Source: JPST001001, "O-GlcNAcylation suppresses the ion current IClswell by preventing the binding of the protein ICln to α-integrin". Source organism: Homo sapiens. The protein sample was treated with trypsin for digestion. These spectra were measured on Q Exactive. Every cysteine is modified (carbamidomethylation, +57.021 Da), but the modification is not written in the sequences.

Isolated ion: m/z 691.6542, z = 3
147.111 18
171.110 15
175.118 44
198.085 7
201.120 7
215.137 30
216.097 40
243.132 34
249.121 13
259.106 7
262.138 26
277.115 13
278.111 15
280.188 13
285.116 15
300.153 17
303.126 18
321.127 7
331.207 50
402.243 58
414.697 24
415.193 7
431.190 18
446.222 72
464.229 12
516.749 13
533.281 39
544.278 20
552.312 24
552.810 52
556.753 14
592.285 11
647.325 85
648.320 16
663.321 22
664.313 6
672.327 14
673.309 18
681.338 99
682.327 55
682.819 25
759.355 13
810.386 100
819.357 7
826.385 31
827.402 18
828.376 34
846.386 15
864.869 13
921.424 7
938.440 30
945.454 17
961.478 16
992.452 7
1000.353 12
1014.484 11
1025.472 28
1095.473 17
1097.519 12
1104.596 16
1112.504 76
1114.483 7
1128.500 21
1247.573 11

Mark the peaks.
* 810.386 = y7
* 647.325 = y6
* 1112.504 = y10
* 402.243 = y4
* 331.207 = y3
* 175.118 = y1
* 216.097 = internal SQ
* 533.281 = y5
* 243.132 = b2
* 215.137 = a2
* 938.440 = y8
* 1025.472 = y9
* 303.126 = internal SQS
* 1095.473 = y10-NH3
* 300.153 = b3
* 278.111 = internal YN
* 285.116 = internal SQS-H2O
* 556.753 = y10++
* 198.085 = internal SQ-H2O
* 201.120 = internal LS
* 921.424 = y8-NH3

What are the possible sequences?
1) LEGM[+15.9949]LSQSVSSQYNMAGVR 98%

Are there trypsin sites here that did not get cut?
No site was missed.

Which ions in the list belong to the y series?
y1, y3, y4, y5, y6, y7, y8, y9 and y10.

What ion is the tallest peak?
That peak, m/z 810.386, is y7: the last 7 residues (YNMAGVR), charge 1+.